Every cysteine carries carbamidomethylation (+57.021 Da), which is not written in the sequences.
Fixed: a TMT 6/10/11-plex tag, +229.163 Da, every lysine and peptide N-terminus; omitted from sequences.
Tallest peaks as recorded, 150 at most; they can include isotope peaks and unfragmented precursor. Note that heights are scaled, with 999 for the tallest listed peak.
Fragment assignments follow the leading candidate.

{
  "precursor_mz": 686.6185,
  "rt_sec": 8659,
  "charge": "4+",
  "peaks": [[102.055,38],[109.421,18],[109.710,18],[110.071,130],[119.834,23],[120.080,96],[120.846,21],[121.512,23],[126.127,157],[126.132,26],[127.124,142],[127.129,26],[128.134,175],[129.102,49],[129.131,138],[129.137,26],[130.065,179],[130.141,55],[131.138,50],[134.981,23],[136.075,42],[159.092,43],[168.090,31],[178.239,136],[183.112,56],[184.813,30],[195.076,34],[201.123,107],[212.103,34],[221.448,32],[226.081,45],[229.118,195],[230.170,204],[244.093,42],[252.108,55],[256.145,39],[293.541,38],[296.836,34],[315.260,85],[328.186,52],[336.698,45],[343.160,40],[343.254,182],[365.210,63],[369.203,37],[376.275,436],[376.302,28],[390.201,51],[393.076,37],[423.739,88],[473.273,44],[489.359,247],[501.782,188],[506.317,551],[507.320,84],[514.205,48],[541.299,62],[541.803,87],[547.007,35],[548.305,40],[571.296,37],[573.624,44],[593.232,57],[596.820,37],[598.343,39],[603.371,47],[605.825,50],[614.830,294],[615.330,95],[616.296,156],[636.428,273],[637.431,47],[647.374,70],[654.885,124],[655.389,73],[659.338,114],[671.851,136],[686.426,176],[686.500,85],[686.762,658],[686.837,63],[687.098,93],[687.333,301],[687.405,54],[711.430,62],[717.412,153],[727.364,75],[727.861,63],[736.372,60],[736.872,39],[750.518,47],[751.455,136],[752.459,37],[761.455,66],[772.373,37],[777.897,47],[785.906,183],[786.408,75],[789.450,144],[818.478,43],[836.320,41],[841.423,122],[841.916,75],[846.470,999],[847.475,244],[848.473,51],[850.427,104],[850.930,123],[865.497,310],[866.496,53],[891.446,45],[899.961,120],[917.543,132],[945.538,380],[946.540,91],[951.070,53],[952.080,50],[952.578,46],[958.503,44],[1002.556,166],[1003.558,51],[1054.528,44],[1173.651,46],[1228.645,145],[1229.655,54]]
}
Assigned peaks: y1 +K (376.275), y2 +L (489.359), y3 +F (636.428), y4 +D (751.455), y5 +N (865.497), y6 +H (1002.556), y6++ (501.782), y8 +PE (1228.645), y8++ (614.830), y9++ +N (671.851), y10++ +E (736.372), y11++ +V (785.906), y12++ +E (850.427), y13++ +V (899.961), b1 +L (343.254), b2 +Y (506.317), b3 +P (603.371), b4 +W (789.450), b5 +G (846.470), b6 +V (945.538), b8 +VE (1173.651), y8-H2O++ (605.825), y10-H2O++ (727.364), y12-H2O++ (841.423), y13-NH3++ (891.446), a1 (315.260), a4 (761.455), a5 (818.478), a6 (917.543), int VE-CO (201.123), int NP (212.103), int EN-H2O (226.081), int VE (229.118), int EN (244.093), int HN (252.108), int VVE (328.186), int VEN (343.160), int HNDF (514.205), int PEHND (593.232), imm(E) (102.055), imm(H) (110.071), imm(F) (120.080), imm(Y) (136.075), imm(W) (159.092), whole tag (230.170), reporter ion (126.127), reporter ion (126.132), reporter ion (127.124), reporter ion (127.129), reporter ion (128.134), reporter ion (129.131), reporter ion (129.137), reporter ion (130.141), reporter ion (131.138), b2 isotope (507.320), y8++ isotope (615.330), y3 isotope (637.431), y10-H2O++ isotope (727.861), y10++ isotope (736.872), y4 isotope (752.459), y11++ isotope (786.408), b5 isotope (847.475), b5 2nd isotope (848.473), y12++ isotope (850.930), y5 isotope (866.496), b6 isotope (946.540), y6 isotope (1003.558), y8 isotope (1229.655)
Match: LYPWGVVEVENPEHNDFLK
Match confidence: 0.99
Theoretical neutral mass: 2742.4423 Da | Error: +0.9 ppm | Protein match: Septin (SEPTIN2, A0ABI7XG04) | Position in protein: 300-318 | Protein's organism: Felis catus | Precursor neutral mass: 2742.445 Da | Order not fixed by the main ion series: P12-E13

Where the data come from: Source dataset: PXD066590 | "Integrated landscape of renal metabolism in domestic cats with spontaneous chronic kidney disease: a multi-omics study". Material from Felis catus was analysed. Sample details: material: kidney medulla. Proteins were proteolysed with trypsin. Run on Orbitrap Fusion Lumos.